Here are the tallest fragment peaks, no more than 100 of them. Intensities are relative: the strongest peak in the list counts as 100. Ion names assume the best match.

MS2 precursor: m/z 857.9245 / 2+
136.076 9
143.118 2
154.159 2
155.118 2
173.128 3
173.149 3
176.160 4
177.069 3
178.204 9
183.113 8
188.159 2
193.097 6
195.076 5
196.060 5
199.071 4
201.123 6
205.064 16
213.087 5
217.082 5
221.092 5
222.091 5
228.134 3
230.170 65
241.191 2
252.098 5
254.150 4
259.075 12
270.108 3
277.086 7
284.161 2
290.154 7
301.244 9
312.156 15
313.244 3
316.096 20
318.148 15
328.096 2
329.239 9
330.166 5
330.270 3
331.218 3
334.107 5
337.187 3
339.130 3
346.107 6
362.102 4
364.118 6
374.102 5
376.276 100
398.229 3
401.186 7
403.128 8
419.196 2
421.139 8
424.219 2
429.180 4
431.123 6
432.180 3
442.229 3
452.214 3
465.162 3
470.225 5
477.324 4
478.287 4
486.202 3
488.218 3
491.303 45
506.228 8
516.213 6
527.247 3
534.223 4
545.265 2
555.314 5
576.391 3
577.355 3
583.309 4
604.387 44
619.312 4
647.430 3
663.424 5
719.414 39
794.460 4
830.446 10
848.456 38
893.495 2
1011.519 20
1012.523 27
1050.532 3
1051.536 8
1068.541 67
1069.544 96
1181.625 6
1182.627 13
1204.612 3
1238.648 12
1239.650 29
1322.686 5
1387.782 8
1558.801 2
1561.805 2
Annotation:
| m/z | ion |
|---|---|
| 376.28 | y1 |
| 1068.54 | y7 |
| 230.17 | tag ion |
| 491.30 | y2 |
| 604.39 | y3 |
| 719.41 | y4 |
| 848.46 | y5 |
| 316.10 | int. EM[Oxidation]G-H2O |
| 1011.52 | y6 |
| 205.06 | int. M[Oxidation]G |
| 318.15 | int. M[Oxidation]GL |
| 312.16 | b3-H2O |
| 259.08 | int. EM[Oxidation]-H2O |
| 1238.65 | y9 |
| 830.45 | y5-H2O |
| 136.08 | Imm-Y |
| 506.23 | a5 |
| 183.11 | b2-H2O |
| 421.14 | int. SEM[Oxidation]G |
| 277.09 | int. EM[Oxidation] |
| 193.10 | int. GY-CO |
| 1181.63 | y8 |
| 201.12 | b2 |
| 346.11 | int. SEM[Oxidation]-H2O |
| 516.21 | b5-H2O |
| 364.12 | int. SEM[Oxidation] |
| 217.08 | int. SE |
| 330.17 | b3 |
| 221.09 | int. GY |
| 334.11 | int. EM[Oxidation]G |
| 470.23 | b5-CH4SO |
| 199.07 | int. SE-H2O |
| 583.31 | b6-CH4SO |
| 534.22 | b5 |
| 173.13 | a2 |
| 228.13 | int. GLG |
| 1050.53 | y7-H2O |
| 465.16 | int. GYED |
| 177.07 | int. M[Oxidation]G-CO |
Possible sequences:
- LSEM[Oxidation]GLGYEDIDK[TMT6plex], high
PTMs: oxidation on M4 and a TMT 6/10/11-plex tag on K13 | Chemical formula: C71[13C]4H120N15[15N]O27S | Error: +0.6 ppm | Matched intensity: 62% | Backbone bonds with an ion: 11 of 12 | Observed mass: 1713.834 Da | Order not fixed by the main ion series: L1-S2

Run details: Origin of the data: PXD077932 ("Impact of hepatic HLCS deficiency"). organism=Mus musculus. The proteins underwent trypsin digestion. Acquired on Orbitrap Fusion Lumos with HCD.